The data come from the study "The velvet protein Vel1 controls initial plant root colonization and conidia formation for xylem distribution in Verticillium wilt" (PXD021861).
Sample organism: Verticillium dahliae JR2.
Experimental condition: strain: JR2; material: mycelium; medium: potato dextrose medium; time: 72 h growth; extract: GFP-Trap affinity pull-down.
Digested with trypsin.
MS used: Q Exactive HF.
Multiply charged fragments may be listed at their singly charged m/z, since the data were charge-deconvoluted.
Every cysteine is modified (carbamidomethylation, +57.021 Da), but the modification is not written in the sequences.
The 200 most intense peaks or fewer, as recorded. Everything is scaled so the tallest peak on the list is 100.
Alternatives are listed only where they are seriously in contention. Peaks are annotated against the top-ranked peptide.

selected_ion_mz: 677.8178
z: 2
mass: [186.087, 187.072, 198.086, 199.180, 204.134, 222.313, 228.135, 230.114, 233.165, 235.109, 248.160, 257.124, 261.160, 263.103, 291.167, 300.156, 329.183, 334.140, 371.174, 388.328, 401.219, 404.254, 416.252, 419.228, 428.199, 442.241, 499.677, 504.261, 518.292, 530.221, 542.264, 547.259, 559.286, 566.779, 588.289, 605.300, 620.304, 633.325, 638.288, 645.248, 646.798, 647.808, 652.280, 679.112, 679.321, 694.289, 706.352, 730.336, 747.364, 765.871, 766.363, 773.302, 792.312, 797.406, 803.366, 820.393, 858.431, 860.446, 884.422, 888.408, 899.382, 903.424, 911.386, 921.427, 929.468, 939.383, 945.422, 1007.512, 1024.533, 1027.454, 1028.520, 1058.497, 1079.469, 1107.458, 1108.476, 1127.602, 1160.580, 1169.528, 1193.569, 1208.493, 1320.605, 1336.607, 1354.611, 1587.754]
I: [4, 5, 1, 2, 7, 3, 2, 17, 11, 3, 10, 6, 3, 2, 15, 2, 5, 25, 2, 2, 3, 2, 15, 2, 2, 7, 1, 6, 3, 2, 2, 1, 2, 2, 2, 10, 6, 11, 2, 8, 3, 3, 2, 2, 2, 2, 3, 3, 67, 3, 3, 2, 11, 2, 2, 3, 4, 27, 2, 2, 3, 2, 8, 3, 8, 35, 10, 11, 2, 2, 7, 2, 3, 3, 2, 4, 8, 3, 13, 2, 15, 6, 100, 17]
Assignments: y_2+ at 248.16; y_4+ at 416.25; y_9++ at 542.26; y_10++ at 620.30; b_4+ at 530.22; b_5+ at 645.25; b_6+ at 792.31; b_7+ at 939.38; b_9+ at 1107.46; a_7+ at 911.39
Suggested sequence: DREEDFFPATK (90%)
Chemical formula: C60H87N15O21
Bonds covered: 7 of 10
Precursor neutral mass: 1353.621 Da
Residues the ladder does not order: P8-A9, T10-K11